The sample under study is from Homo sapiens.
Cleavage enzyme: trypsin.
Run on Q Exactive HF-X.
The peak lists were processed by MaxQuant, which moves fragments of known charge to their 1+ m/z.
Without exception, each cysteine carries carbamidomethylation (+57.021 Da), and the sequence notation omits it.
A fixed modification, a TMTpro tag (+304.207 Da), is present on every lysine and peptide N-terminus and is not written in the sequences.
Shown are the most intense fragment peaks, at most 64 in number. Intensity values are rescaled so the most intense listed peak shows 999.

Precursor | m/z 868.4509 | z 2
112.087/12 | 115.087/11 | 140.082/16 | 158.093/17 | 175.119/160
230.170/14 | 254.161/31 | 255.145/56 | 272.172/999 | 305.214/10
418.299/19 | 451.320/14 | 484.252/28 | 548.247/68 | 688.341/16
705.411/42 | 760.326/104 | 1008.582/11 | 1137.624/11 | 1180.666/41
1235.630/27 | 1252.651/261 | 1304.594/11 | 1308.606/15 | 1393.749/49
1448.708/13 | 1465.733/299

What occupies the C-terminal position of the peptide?
Residue: arginine (R).

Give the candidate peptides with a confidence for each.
{"LTADFREDPDPR": 0.99}

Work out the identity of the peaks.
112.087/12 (immonium R-NH3) | 115.087/11 (n/a) | 140.082/16 (n/a) | 158.093/17 (y1-NH3) | 175.119/160 (y1)
230.170/14 (n/a) | 254.161/31 (y2-H2O) | 255.145/56 (y2-NH3) | 272.172/999 (y2) | 305.214/10 (cleaved tag)
418.299/19 (b1) | 451.320/14 (n/a) | 484.252/28 (y4) | 548.247/68 (int DFRE) | 688.341/16 (n/a)
705.411/42 (b4) | 760.326/104 (n/a) | 1008.582/11 (b6) | 1137.624/11 (b7) | 1180.666/41 (n/a)
1235.630/27 (b8-NH3) | 1252.651/261 (b8) | 1304.594/11 (n/a) | 1308.606/15 (n/a) | 1393.749/49 (n/a)
1448.708/13 (n/a) | 1465.733/299 (n/a)